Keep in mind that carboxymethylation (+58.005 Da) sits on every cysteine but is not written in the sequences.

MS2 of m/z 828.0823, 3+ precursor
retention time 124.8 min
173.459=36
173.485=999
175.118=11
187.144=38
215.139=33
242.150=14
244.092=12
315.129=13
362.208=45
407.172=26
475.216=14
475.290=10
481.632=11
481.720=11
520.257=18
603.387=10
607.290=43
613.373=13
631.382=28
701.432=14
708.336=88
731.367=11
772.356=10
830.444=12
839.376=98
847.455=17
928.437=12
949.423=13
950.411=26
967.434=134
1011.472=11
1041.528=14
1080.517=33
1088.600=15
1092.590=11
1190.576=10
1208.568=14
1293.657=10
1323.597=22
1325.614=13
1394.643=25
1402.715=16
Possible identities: {"TLFLGVTDLQADQIQMTSLCAR": "near certain, 99%"}
Mods: only the fixed ones
Formula: C106H176N28O36S2
Monoisotopic mass: 2481.2243 Da
Precursor mass error: +0.3 ppm
Backbone bonds with an ion: 16 of 21
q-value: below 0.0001
Measured neutral mass: 2481.225 Da
Stretches of unproven order: T1-L2, G5-V6, T7-D8, L9-Q10, C20-A21
Identified fragments: y8 967.434, y7 839.376, y6 708.336, b3 362.208, y5 607.290, a2 187.144, b2 215.139, y9 1080.517, b6 631.382, y3 407.172, y8-NH3 950.411, y12 1394.643, y11 1323.597, y4 520.257, b8 847.455, b13 1402.715, b10 1088.600, y10 1208.568, y8-H2O^2 475.216, y8-H2O 949.423, QAD internal 315.129, b6-H2O 613.373, y1 175.118, b4 475.290, y10-H2O 1190.576, a6 603.387

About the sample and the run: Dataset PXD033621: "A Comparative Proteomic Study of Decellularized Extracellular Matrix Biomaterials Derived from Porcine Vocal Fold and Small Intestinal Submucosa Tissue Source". Sample species: Sus scrofa. Recorded for this sample: material: vocal fold; treatment: native (not decellularized). The digest was prepared with trypsin. The mass spectrometer used for acquisition was Orbitrap Fusion.